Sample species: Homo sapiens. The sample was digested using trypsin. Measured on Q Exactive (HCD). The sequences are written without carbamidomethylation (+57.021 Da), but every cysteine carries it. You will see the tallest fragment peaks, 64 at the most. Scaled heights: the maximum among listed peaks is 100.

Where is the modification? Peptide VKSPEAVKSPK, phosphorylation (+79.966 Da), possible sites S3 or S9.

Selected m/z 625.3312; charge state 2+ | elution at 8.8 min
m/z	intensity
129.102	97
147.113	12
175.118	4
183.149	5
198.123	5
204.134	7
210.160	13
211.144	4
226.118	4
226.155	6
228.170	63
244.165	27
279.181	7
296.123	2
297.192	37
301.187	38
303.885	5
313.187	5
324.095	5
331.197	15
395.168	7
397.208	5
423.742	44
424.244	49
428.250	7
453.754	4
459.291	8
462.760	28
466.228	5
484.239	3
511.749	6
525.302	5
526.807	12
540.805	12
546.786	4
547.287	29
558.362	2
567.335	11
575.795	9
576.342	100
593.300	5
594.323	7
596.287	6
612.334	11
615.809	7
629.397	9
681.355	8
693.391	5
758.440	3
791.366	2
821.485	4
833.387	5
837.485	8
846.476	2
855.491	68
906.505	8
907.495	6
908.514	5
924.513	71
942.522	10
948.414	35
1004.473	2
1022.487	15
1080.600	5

The modified site is S3, giving VKS[+79.9663]PEAVKSPK. ion(s): y3 at 331.197, y6 at 629.397 and y8 at 855.491 | fits: S3 | does not fit: S9.

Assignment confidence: 0.99
Identified fragments:
y1	147.113
y2	244.165
y3	331.197
y4	459.291
y5	558.362
y6	629.397
y7	758.440
y8	855.491
y8 2+	428.250
y9	1022.487
y9 2+	511.749
y10 2+	575.795
b2	228.170
b3	395.168
b7	791.366
y1-H2O	129.102
y2-H2O	226.155
y3-H2O	313.187
y8-H2O	837.485
y9-H3PO4	924.513
y9-H2O	1004.473
y9-H3PO4 2+	462.760
y10-H3PO4 2+	526.807
b2-H2O	210.160
b2-NH3	211.144
b3-H3PO4	297.192
b6-H3PO4	594.323
b7-H3PO4	693.391
b8-H3PO4	821.485
b9-H3PO4	908.514
parent-H3PO4 2+	576.342
internal PEAV	397.208
internal PEAVK	525.302
internal PEAVKS	612.334